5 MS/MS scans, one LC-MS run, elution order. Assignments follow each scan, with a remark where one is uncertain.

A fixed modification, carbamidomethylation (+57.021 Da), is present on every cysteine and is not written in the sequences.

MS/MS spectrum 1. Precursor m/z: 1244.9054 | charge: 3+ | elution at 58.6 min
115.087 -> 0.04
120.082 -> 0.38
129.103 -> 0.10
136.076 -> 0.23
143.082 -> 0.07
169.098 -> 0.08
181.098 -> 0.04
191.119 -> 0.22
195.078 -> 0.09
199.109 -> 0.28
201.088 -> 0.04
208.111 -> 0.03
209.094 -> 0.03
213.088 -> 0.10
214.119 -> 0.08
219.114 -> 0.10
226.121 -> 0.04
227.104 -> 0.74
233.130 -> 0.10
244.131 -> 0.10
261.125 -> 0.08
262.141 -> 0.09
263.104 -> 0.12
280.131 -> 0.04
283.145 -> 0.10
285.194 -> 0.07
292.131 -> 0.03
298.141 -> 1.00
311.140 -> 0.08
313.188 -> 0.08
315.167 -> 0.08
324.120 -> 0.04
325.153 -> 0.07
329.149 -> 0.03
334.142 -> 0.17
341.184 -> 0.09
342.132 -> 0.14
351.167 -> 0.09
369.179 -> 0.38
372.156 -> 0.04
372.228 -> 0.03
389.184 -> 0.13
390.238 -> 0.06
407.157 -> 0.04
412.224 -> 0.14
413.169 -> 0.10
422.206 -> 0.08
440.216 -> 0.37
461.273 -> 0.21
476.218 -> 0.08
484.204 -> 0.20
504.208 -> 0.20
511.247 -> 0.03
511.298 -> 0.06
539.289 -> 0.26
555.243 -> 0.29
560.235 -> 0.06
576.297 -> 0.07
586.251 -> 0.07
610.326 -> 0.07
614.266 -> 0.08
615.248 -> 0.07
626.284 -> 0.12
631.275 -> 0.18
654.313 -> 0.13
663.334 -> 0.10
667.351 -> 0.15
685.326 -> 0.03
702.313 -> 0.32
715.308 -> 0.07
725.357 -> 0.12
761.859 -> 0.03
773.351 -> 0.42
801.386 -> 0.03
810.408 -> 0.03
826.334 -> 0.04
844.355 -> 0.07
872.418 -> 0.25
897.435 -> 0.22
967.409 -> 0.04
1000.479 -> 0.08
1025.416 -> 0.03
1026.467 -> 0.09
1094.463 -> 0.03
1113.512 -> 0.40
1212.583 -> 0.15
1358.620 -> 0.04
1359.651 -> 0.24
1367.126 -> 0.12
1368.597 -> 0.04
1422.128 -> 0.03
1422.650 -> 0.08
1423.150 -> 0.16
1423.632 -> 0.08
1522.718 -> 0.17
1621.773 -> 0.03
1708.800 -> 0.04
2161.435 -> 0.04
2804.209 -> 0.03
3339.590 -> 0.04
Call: AFDPEAAAVQPYQDQ(+0.98)TYQSVYFVSESFSDAKDK
P(correct): 35%
Also possible: AFDPEAAAVQPYQ(+0.98)DQTYQSVYFVSESFSDAKDK, 30%; AFDPEAAAVQPYQDQTYQ(+0.98)SVYFVSESFSDAKDK, 30%
Too few site-determining ions to place the modification firmly.
Explained peaks for the leading candidate: y2 at 262.14, y3 at 390.24, y4 at 461.27, y5 at 576.30, y6 at 663.33, y7 at 810.41, y8 at 897.44, y9 at 1026.47, y10 at 1113.51, y11 at 1212.58, y12 at 1359.65, y13 at 1522.72, y13²⁺ at 761.86, y14 at 1621.77, y15 at 1708.80, y23²⁺ at 1367.13, b2 at 219.11, b3 at 334.14, b5 at 560.24, b6 at 631.28, b7 at 702.31, b8 at 773.35, b9 at 872.42, b10 at 1000.48, y1-H2O at 129.10, y2-H2O at 244.13, y3-H2O at 372.23, y8-H2O²⁺ at 440.22, y23-NH3²⁺ at 1358.62, y24-H2O²⁺ at 1422.13, y24-NH3²⁺ at 1422.65, a2 at 191.12, internal-AA-CO at 115.09, internal-AA at 143.08, internal-PE-CO at 199.11, internal-EA at 201.09, internal-PE-H2O at 209.09, internal-DP at 213.09, internal-AAA at 214.12, internal-QP at 226.12, internal-PE at 227.10, internal-PY-CO at 233.13, internal-PY at 261.13, internal-FD at 263.10, internal-PEA-H2O at 280.13, internal-YF-CO at 283.15, internal-YQ at 292.13, internal-PEA at 298.14, internal-YF at 311.14, internal-AAAV at 313.19, internal-QSV at 315.17, internal-DPE-H2O at 324.12, internal-DPE at 342.13, internal-PEAA at 369.18, internal-QPY at 389.18, internal-YQD at 407.16, internal-DPEA at 413.17, internal-PYQD at 504.21, internal-PEAAAV at 539.29, imm(F) at 120.08, imm(Y) at 136.08, y24-NH3²⁺ isotope at 1423.15

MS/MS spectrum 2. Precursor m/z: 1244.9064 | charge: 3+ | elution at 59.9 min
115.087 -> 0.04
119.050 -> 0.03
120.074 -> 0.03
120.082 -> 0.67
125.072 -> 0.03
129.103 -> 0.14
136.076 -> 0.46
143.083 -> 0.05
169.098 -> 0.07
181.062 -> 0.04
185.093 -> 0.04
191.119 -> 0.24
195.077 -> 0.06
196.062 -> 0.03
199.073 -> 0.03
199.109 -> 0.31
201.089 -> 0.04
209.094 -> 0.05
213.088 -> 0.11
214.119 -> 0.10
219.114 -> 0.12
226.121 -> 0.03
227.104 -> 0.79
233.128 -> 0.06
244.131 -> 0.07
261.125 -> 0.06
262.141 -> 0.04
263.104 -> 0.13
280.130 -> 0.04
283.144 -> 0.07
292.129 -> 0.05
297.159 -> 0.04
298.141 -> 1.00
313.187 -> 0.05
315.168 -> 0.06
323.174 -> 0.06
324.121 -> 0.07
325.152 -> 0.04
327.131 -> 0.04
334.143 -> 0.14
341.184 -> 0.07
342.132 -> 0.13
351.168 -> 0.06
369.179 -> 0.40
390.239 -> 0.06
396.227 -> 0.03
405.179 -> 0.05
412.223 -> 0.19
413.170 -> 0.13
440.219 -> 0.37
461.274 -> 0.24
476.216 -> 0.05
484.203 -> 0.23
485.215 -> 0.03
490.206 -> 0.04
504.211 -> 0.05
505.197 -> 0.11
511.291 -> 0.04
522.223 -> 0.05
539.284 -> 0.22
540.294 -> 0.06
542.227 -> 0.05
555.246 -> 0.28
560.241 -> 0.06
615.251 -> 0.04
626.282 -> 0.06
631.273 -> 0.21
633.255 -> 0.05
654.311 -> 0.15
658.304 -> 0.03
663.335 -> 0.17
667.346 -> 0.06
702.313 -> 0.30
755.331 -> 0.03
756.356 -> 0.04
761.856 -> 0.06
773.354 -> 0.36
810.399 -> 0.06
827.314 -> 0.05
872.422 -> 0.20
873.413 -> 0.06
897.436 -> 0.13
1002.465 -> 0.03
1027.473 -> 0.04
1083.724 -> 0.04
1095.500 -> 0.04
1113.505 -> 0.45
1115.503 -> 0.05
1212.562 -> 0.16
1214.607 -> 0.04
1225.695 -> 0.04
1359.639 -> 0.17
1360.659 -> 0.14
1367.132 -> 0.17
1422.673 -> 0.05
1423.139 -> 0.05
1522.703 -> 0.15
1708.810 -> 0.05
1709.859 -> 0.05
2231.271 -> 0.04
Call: AFDPEAAAVQPYQDQ(+0.98)TYQSVYFVSESFSDAKDK
P(correct): 45%
Also possible: AFDPEAAAVQPYQDQTYQ(+0.98)SVYFVSESFSDAKDK, 40%; AFDPEAAAVQPYQ(+0.98)DQTYQSVYFVSESFSDAKDK, 15%
Too few site-determining ions to place the modification firmly.
Explained peaks for the leading candidate: y2 at 262.14, y3 at 390.24, y4 at 461.27, y6 at 663.34, y7 at 810.40, y8 at 897.44, y10 at 1113.51, y11 at 1212.56, y12 at 1359.64, y13 at 1522.70, y13²⁺ at 761.86, y15 at 1708.81, y19²⁺ at 1115.50, y23²⁺ at 1367.13, b2 at 219.11, b3 at 334.14, b5 at 560.24, b6 at 631.27, b7 at 702.31, b8 at 773.35, b9 at 872.42, y1-H2O at 129.10, y2-H2O at 244.13, y8-H2O²⁺ at 440.22, y10-H2O at 1095.50, b5-H2O at 542.23, b8-H2O at 755.33, a2 at 191.12, internal-AA-CO at 115.09, internal-AA at 143.08, internal-DP-CO at 185.09, internal-PE-CO at 199.11, internal-EA at 201.09, internal-PE-H2O at 209.09, internal-DP at 213.09, internal-AAA at 214.12, internal-QP at 226.12, internal-PE at 227.10, internal-PY-CO at 233.13, internal-PY at 261.13, internal-FD at 263.10, internal-PEA-H2O at 280.13, internal-YQ at 292.13, internal-QSV-H2O at 297.16, internal-PEA at 298.14, internal-AAAV at 313.19, internal-QSV at 315.17, internal-DPE-H2O at 324.12, internal-DPE at 342.13, internal-PEAA at 369.18, internal-AVQP at 396.23, internal-DPEA at 413.17, internal-PYQD at 504.21, internal-Q(+0.98)TYQ at 522.22, internal-PEAAAV at 539.28, internal-PYQDQ(+0.98) at 633.26, imm(F) at 120.08, imm(Y) at 136.08

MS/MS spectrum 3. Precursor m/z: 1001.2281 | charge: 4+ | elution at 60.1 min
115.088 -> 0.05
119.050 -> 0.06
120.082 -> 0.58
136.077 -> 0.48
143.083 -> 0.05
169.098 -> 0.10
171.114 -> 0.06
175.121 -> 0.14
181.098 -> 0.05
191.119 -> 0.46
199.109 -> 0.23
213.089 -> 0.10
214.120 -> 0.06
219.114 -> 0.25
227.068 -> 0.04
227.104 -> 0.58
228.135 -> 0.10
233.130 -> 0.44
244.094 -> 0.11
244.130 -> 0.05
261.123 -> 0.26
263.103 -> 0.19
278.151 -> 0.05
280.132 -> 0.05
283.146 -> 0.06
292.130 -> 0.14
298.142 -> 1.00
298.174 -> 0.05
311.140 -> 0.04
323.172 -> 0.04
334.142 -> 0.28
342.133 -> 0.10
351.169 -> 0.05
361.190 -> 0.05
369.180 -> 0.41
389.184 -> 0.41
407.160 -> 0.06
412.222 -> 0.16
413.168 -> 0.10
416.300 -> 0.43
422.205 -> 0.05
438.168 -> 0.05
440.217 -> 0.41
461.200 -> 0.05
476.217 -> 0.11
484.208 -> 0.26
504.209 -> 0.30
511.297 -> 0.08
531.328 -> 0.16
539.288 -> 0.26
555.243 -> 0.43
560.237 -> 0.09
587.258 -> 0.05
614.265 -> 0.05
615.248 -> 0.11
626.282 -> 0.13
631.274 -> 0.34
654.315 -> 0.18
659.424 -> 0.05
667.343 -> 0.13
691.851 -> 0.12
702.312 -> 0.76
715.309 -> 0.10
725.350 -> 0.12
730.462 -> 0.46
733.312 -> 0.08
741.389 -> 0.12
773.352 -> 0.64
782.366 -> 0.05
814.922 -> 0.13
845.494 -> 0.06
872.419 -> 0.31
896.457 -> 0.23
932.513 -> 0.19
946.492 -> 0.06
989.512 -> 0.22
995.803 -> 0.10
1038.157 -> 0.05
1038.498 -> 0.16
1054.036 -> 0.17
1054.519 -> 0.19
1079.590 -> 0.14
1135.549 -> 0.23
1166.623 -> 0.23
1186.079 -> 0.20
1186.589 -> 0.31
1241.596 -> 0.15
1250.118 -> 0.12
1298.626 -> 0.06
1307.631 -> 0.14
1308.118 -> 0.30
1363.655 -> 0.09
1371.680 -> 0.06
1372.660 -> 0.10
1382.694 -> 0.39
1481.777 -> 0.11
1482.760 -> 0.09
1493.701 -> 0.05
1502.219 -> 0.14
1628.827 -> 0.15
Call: AFDPEAAAVQPYQDQTYQ(+0.98)SVYFVSESFSDAKDKLR
P(correct): 99%
Modified residues: deamidation on Q18
Elemental formula: C180H261N43O61
Calculated monoisotopic mass: 4000.8643 Da
Precursor error: +4.7 ppm
Explained peaks: y1 at 175.12, y3 at 416.30, y4 at 531.33, y5 at 659.42, y6 at 730.46, y7 at 845.49, y8 at 932.51, y9 at 1079.59, y10 at 1166.62, y12 at 1382.69, y12²⁺ at 691.85, y13 at 1481.78, y13²⁺ at 741.39, y14 at 1628.83, y14²⁺ at 814.92, y15²⁺ at 896.46, y17²⁺ at 989.51, y18²⁺ at 1054.04, y19²⁺ at 1135.55, y20²⁺ at 1186.08, y21²⁺ at 1250.12, y22²⁺ at 1307.63, y23²⁺ at 1371.68, b2 at 219.11, b3 at 334.14, b5 at 560.24, b6 at 631.27, b7 at 702.31, b8 at 773.35, b9 at 872.42, y21-NH3²⁺ at 1241.60, y22-H2O²⁺ at 1298.63, a2 at 191.12, internal-AA-CO at 115.09, internal-AA at 143.08, internal-AV at 171.11, internal-PE-CO at 199.11, internal-DP at 213.09, internal-AAA at 214.12, internal-PE at 227.10, internal-VQ at 228.14, internal-PY-CO at 233.13, internal-QD at 244.09, internal-KD at 244.13, internal-PY at 261.12, internal-FD at 263.10, internal-PEA-H2O at 280.13, internal-YF-CO at 283.15, internal-YQ at 292.13, internal-PEA at 298.14, internal-YF at 311.14, internal-DPE at 342.13, internal-PEAA at 369.18, internal-QPY at 389.18, internal-YQD at 407.16, internal-DPEA at 413.17, internal-PEAAA at 440.22, internal-PYQD at 504.21, internal-PEAAAV at 539.29, imm(F) at 120.08, imm(Y) at 136.08, y20²⁺ isotope at 1186.59

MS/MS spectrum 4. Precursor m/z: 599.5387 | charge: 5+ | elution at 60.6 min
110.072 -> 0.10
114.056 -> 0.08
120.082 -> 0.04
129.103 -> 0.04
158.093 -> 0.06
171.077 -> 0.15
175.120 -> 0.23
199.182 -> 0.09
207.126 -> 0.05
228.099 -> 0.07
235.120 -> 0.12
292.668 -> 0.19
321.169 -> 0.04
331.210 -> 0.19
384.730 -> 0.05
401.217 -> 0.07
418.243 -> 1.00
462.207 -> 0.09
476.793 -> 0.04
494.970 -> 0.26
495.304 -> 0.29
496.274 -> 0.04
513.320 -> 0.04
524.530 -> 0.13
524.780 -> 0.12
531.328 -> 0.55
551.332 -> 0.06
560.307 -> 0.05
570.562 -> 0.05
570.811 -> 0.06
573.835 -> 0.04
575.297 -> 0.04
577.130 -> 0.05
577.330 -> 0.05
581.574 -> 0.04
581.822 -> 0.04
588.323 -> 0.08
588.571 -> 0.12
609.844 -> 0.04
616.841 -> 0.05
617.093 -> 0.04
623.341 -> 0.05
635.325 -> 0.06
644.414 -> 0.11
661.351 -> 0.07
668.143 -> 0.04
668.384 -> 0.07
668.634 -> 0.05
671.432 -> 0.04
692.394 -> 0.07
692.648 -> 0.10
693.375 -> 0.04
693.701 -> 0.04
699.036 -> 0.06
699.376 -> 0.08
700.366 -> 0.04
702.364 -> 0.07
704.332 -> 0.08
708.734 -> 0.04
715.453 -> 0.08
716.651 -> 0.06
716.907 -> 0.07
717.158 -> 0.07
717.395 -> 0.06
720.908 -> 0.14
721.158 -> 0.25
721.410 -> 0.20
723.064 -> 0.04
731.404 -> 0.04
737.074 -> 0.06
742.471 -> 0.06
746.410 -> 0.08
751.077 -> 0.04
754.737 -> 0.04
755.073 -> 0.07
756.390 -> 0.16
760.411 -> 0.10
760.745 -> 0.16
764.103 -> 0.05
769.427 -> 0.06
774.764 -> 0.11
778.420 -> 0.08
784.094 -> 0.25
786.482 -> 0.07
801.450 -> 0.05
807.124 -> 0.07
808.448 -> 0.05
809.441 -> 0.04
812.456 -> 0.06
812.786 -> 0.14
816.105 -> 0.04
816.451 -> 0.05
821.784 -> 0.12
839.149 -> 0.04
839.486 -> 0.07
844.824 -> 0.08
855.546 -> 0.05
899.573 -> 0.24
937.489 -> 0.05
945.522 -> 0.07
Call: (+42.01)-AGGPHLEYFVRLEVRRGDLAALLSGVR
P(correct): 99%
Modified residues: acetylation on the N-terminus
Elemental formula: C134H217N41O37
Calculated monoisotopic mass: 2992.6359 Da
Precursor error: +7.1 ppm
Explained peaks: y1 at 175.12, y3 at 331.21, y4 at 418.24, y5 at 531.33, y6 at 644.41, y7 at 715.45, y8 at 786.48, y9 at 899.57, y14³⁺ at 494.97, y21³⁺ at 807.12, y22³⁺ at 844.82, b1 at 114.06, b2 at 171.08, b3 at 228.10, b6 at 575.30, b11²⁺ at 635.33, b13²⁺ at 756.39, b18³⁺ at 699.04, b20³⁺ at 760.41, b21³⁺ at 784.09, b22³⁺ at 821.78, y1-NH3 at 158.09, y4-NH3 at 401.22, y5-H2O at 513.32, internal-PH-CO at 207.13, internal-PH at 235.12, imm(H) at 110.07, imm(F) at 120.08, y14³⁺ isotope at 495.30, b18³⁺ isotope at 699.38, b20³⁺ isotope at 760.75

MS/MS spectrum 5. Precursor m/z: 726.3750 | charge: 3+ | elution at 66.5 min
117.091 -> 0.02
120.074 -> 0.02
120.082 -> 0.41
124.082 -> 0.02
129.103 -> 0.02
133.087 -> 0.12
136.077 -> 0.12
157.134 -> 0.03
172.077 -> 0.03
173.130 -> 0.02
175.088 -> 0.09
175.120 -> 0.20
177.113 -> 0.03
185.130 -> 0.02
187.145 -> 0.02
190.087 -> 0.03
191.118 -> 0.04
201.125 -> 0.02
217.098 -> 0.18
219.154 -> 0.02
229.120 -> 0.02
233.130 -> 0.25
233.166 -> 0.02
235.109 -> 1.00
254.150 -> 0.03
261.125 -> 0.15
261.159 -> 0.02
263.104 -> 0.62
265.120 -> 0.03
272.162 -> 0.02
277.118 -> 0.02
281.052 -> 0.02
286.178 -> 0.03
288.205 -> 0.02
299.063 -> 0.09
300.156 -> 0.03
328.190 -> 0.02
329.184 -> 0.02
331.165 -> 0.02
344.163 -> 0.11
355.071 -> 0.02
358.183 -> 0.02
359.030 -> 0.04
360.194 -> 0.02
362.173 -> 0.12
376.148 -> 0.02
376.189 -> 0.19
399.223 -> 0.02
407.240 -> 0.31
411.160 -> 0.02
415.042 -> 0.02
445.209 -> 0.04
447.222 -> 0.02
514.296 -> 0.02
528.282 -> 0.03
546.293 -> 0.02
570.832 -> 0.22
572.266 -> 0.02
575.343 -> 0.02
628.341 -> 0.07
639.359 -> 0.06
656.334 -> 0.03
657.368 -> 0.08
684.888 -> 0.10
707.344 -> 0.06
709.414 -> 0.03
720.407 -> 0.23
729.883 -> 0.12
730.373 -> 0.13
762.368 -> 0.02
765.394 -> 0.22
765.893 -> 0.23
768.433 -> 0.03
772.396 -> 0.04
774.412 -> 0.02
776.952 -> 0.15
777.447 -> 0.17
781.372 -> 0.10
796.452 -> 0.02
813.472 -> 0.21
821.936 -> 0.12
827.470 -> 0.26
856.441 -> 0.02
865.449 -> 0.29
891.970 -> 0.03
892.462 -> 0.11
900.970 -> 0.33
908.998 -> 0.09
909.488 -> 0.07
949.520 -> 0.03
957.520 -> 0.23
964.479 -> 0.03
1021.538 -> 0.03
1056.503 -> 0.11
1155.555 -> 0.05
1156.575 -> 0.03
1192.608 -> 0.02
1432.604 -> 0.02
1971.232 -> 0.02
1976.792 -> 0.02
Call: FDPYTLAIDVLDSPQAVRR picked at isotope +1
P(correct): 85%
Also possible: something else, 15%
Modified residues: none
Elemental formula: C98H154N26O30
Calculated monoisotopic mass: 2175.1324 Da
Explained peaks: y1 at 175.12, y7 at 813.47, y7²⁺ at 407.24, y10²⁺ at 570.83, y11²⁺ at 628.34, y12²⁺ at 684.89, y13²⁺ at 720.41, y14²⁺ at 776.95, y15²⁺ at 827.47, y16²⁺ at 909.00, y17²⁺ at 957.52, b2 at 263.10, y6-NH3 at 709.41, y7-NH3 at 796.45, y14-NH3²⁺ at 768.43, a2 at 235.11, internal-LA-CO at 157.13, internal-LA at 185.13, internal-ID-CO at 201.13, internal-ID at 229.12, internal-PY-CO at 233.13, internal-PY at 261.13, internal-YT at 265.12, internal-TLA at 286.18, internal-AID at 300.16, internal-IDV at 328.19, internal-PYT-H2O at 344.16, internal-PYT at 362.17, internal-AIDV at 399.22, internal-PYTLA at 546.29, imm(F) at 120.08, imm(Y) at 136.08, y14²⁺ isotope at 777.45

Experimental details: The sample analysed here came from Homo sapiens. Enzyme used for proteolysis: trypsin. Fragmentation was done with HCD.